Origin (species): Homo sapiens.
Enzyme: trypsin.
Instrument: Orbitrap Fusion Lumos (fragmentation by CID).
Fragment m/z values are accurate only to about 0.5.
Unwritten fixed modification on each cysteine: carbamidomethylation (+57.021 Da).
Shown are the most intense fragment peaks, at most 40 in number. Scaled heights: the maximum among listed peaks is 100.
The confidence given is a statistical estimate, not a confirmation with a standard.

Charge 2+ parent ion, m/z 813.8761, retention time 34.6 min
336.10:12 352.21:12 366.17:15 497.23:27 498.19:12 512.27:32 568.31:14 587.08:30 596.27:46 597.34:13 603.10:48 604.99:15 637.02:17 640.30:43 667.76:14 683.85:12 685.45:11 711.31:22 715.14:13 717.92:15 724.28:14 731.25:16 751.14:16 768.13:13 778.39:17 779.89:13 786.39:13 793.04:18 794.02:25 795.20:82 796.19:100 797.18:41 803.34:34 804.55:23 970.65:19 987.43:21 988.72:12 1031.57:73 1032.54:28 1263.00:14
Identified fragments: b3-NH3 (352.21), b4 (497.23), b4 isotope (498.19), y4 (512.27), a5 (568.31), b5 (596.27), b5 isotope (597.34), y5 (640.30), y11-H2O^2 (685.45), b6 (711.31), y6-NH3 (786.39), y6 (803.34), b8 (987.43), y8 (1031.57), y8 isotope (1032.54)
Candidate sequences: {"(fo)-NPEQVDLYQFM(ox)AK": "85%"}
Modifications: formylation on the N-terminus and oxidation on M11
Elemental formula: C72H107N17O24S
Calculated mass: 1625.7396 Da
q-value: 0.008
From protein: Methionine--tRNA ligase, cytoplasmic (MARS1, P56192)
Protein positions: 542-554
Observed mass: 1625.738 Da